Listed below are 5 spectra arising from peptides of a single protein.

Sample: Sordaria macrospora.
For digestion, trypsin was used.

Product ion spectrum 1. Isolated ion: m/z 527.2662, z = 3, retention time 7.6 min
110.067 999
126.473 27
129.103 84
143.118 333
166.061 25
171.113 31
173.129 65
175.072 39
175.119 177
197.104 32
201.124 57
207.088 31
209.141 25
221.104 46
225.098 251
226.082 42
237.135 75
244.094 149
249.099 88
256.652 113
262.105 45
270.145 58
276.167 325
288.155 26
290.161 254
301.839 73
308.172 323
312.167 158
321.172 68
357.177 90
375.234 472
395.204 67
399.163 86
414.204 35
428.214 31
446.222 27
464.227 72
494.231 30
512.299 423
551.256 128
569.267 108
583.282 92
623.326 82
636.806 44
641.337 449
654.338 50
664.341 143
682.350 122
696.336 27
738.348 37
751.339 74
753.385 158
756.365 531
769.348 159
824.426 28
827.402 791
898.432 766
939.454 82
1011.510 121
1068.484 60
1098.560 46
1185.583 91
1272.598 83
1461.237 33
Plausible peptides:
  AVHSSSLAADEHVTR [firm]
Labelled peaks: 175.119 y1; 276.167 y2; 375.234 y3; 512.299 y4; 256.652 y4^2+; 641.337 y5; 321.172 y5^2+; 756.365 y6; 827.402 y7; 414.204 y7^2+; 898.432 y8; 1011.510 y9; 1098.560 y10; 1185.583 y11; 1272.598 y12; 636.806 y12^2+; 171.113 b2; 308.172 b3; 395.204 b4; 569.267 b6; 682.350 b7; 753.385 b8; 824.426 b9; 939.454 b10; 1068.484 b11; 623.326 y5-H2O; 312.167 y5-H2O^2+; 738.348 y6-H2O; 696.336 y13-H2O^2+; 290.161 b3-H2O; 464.227 b5-H2O; 551.256 b6-H2O; 664.341 b7-H2O; 143.118 a2; 173.129 internal SL-CO; 175.072 internal SS; 197.104 internal HS-CO; 201.124 internal SL; 207.088 internal HS-H2O; 209.141 internal VH-CO; 225.098 internal HS; 237.135 internal VH; 244.094 internal SSS-H2O; 262.105 internal SSS; 270.145 internal SSL-H2O; 288.155 internal SSL; 399.163 internal HSSS

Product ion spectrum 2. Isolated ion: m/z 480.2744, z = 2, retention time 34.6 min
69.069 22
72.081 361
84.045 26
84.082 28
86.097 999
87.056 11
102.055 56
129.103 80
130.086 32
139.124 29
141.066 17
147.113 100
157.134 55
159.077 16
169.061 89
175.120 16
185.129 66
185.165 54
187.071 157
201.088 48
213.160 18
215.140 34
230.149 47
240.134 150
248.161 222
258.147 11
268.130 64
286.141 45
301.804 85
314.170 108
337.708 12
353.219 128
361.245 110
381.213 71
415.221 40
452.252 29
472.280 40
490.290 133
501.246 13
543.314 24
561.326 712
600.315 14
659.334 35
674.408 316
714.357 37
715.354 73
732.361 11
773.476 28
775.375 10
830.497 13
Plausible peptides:
  EGVIAEITK [firm]
Labelled peaks: 147.113 y1; 248.161 y2; 361.245 y3; 490.290 y4; 561.326 y5; 674.408 y6; 337.708 y6^2+; 773.476 y7; 830.497 y8; 187.071 b2; 286.141 b3; 129.103 y1-H2O; 130.086 y1-NH3; 230.149 y2-H2O; 472.280 y4-H2O; 543.314 y5-H2O; 169.061 b2-H2O; 268.130 b3-H2O; 381.213 b4-H2O; 452.252 b5-H2O; 102.055 a1; 159.077 a2; 258.147 a3; 157.134 internal IA-CO; 185.129 internal IA; 185.165 internal VI-CO; 201.088 internal AE; 213.160 internal VI; 215.140 internal IT; 314.170 internal IAE; 415.221 internal AEIT; 72.081 imm V; 84.045 imm E-H2O; 84.082 imm K-NH3; 86.097 imm L/I

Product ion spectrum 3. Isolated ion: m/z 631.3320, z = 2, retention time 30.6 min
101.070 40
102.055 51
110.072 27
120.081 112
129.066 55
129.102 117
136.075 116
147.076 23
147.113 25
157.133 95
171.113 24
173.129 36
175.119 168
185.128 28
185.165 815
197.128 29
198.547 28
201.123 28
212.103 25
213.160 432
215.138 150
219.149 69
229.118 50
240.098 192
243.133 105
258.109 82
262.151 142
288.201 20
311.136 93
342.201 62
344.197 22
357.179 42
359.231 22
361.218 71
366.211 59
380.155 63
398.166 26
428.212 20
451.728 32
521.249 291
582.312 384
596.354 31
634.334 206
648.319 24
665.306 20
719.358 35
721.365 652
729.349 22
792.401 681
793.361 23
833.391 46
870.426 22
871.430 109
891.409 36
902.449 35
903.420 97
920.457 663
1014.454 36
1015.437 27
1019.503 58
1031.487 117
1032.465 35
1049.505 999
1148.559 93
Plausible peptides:
  IVEQASLC(+57.02)VSR [firm]
Labelled peaks: 175.119 y1; 262.151 y2; 361.218 y3; 521.249 y4; 634.334 y5; 721.365 y6; 792.401 y7; 920.457 y8; 1049.505 y9; 1148.559 y10; 213.160 b2; 342.201 b3; 344.197 y3-NH3; 902.449 y8-H2O; 451.728 y8-H2O^2+; 1031.487 y9-H2O; 1032.465 y9-NH3; 185.165 a2; 173.129 internal SL-CO; 201.123 internal SL; 229.118 internal VE; 240.098 internal EQ-H2O; 258.109 internal EQ; 357.179 internal VEQ; 428.212 internal VEQA; 101.070 imm Q; 102.055 imm E

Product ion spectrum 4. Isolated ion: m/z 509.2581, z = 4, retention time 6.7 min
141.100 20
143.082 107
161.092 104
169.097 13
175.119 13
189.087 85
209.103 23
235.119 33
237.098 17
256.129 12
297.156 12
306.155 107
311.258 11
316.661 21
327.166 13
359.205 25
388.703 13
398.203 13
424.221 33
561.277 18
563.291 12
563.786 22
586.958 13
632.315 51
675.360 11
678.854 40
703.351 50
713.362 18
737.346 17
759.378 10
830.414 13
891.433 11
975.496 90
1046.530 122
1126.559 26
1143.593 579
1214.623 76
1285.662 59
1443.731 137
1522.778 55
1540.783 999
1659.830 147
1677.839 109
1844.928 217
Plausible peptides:
  STPAHPSAAAPAQASSSRPSR [firm]
Labelled peaks: 175.119 y1; 359.205 y3; 388.703 y7^2+; 424.221 y8^2+; 975.496 y9; 1046.530 y10; 1143.593 y11; 1214.623 y12; 1285.662 y13; 678.854 y14^2+; 1443.731 y15; 1540.783 y16; 1677.839 y17; 189.087 b2; 891.433 b10; 759.378 y7-NH3; 830.414 y8-NH3; 1126.559 y11-NH3; 563.291 y11-H2O^2+; 563.786 y11-NH3^2+; 713.362 y15-H2O^2+; 1522.778 y16-H2O; 1659.830 y17-H2O; 161.092 a2; 143.082 internal AA; 169.097 internal PA; 209.103 internal AH; 235.119 internal HP; 256.129 internal PSA; 297.156 internal PAQ; 306.155 internal PAH; 327.166 internal PSAA; 398.203 internal PSAAA; 561.277 internal PAHPSA

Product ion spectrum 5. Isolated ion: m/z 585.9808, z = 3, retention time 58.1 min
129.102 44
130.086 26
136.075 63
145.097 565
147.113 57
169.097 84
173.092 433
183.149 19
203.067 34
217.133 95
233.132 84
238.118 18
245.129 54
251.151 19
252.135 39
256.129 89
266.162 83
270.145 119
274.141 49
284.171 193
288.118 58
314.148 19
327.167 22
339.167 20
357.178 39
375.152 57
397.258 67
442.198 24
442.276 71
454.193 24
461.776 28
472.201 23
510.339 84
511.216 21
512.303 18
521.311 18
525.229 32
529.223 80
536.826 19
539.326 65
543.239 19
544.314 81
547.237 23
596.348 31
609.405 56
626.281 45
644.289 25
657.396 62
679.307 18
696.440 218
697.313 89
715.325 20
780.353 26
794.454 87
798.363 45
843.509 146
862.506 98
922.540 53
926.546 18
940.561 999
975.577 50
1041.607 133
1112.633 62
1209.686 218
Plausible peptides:
  TATADSPATPFSVLIHK [firm]
Labelled peaks: 147.113 y1; 284.171 y2; 397.258 y3; 510.339 y4; 609.405 y5; 696.440 y6; 843.509 y7; 940.561 y8; 1041.607 y9; 521.311 y9^2+; 173.092 b2; 274.141 b3; 547.237 b6; 644.289 b7; 715.325 b8; 129.102 y1-H2O; 130.086 y1-NH3; 266.162 y2-H2O; 461.776 y8-H2O^2+; 512.303 y9-H2O^2+; 596.348 y11-H2O^2+; 256.129 b3-H2O; 327.167 b4-H2O; 529.223 b6-H2O; 626.281 b7-H2O; 697.313 b8-H2O; 798.363 b9-H2O; 145.097 a2; 169.097 internal PA; 203.067 internal DS; 217.133 internal PF-CO; 245.129 internal PF; 251.151 internal IH; 252.135 internal PAT-H2O; 270.145 internal PAT; 288.118 internal TAD; 357.178 internal SPAT; 375.152 internal TADS; 544.314 internal PFSVL; 657.396 internal PFSVLI

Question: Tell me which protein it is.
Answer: HECT-type E3 ubiquitin transferase (SMACR_00686, A0A8S8ZV61).